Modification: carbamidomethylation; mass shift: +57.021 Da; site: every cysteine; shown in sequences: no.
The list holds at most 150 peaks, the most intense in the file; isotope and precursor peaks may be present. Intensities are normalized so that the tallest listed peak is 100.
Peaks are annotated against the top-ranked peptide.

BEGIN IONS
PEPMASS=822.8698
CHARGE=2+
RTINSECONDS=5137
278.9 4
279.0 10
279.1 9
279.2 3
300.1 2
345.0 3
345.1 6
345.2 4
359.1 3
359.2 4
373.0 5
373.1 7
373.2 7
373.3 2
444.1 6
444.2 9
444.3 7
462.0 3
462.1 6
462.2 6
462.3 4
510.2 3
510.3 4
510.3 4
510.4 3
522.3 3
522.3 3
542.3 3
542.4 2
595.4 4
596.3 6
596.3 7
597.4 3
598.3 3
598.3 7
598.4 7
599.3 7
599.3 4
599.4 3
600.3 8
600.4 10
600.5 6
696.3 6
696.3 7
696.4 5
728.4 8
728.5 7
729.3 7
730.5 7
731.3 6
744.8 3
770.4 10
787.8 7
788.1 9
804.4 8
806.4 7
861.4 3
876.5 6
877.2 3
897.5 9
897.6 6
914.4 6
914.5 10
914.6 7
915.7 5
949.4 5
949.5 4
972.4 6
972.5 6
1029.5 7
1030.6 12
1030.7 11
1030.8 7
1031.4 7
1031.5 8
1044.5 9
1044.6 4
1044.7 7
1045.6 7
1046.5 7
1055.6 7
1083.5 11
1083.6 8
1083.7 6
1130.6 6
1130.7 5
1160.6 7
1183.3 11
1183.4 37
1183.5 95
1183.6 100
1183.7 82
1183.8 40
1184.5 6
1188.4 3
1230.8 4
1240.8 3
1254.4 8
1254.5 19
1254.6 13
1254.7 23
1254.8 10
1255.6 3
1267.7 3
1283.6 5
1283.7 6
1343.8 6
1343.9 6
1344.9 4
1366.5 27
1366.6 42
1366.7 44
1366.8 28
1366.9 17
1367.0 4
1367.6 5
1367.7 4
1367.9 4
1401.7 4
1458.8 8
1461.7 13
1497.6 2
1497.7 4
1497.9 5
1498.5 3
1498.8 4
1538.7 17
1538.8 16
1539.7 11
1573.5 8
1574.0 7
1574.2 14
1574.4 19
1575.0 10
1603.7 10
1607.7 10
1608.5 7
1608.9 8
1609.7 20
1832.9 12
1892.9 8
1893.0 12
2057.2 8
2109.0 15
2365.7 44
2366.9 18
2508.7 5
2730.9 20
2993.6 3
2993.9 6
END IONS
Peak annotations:
510.3	y4
696.3	y5
972.5	y7
1183.6	y9
1254.7	y10
1401.7	y11
1458.8	y12
462.1	b5
949.4	b9
1497.9	y13-H2O
373.1	b4-H2O
444.2	b5-H2O
1188.4	b11-H2O
Likeliest peptide: EGGFAPNFEWAYEK
Conf.: 0.40
Observed mass: 1643.725 Da

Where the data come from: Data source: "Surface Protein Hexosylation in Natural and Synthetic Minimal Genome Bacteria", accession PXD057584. Organisms in this study: Mycoplasmoides genitalium G37 and Mycoplasma mycoides subsp. capri str. GM12. The sample: strain: JCVI-Syn3A; material: membrane-enriched cell fraction; genotype: synthetic minimal genome; medium: SP4 medium with 3 mg/mL maltose; time: stationary phase; extract: trypsin/Lys-C digest, C18 cleanup. Digestion was done with trypsin. Source instrument: LTQ Orbitrap Velos Pro. Fragment tolerance: 0.5 m/z.